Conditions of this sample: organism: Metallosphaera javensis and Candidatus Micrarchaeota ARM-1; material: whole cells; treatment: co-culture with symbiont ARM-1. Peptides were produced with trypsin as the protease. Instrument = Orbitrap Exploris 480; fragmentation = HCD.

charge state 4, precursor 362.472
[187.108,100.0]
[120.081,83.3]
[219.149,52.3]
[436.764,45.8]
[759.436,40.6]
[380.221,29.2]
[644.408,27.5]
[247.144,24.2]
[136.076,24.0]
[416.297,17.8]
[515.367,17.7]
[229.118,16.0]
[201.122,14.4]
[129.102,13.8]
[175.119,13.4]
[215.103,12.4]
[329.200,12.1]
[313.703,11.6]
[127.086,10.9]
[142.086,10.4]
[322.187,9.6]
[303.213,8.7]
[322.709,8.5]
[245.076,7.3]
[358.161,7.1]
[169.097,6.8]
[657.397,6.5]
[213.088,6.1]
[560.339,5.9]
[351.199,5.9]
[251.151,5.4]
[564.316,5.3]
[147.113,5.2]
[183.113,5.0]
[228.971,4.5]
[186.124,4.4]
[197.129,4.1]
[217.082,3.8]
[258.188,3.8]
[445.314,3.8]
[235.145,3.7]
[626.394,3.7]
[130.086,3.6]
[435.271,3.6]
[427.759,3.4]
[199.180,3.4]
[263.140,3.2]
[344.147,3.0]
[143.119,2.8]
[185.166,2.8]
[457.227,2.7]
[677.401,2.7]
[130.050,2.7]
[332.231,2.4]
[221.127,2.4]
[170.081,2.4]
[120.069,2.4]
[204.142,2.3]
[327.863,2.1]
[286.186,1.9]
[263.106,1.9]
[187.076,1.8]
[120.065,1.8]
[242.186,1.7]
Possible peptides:
1. LHALELLPDIGKK [90%]
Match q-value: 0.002
Annotation: y_1-H2O at 129.102; y_1-NH3 at 130.086; y_1 at 147.113; b_2 at 251.151; b_3 at 322.187; y_6++ at 329.200; y_3 at 332.231; b_4 at 435.271; y_4 at 445.314; y_5 at 560.339; b_5 at 564.316; y_6 at 657.397; b_6 at 677.401
Probable co-eluting peptide: DVLDEVIKR (3+, m/z 362.88): y_1 at 175.119; b_2 at 215.103; y_2 at 303.213; y_3 at 416.297; y_4 at 515.367; y_5 at 644.408; y_6 at 759.436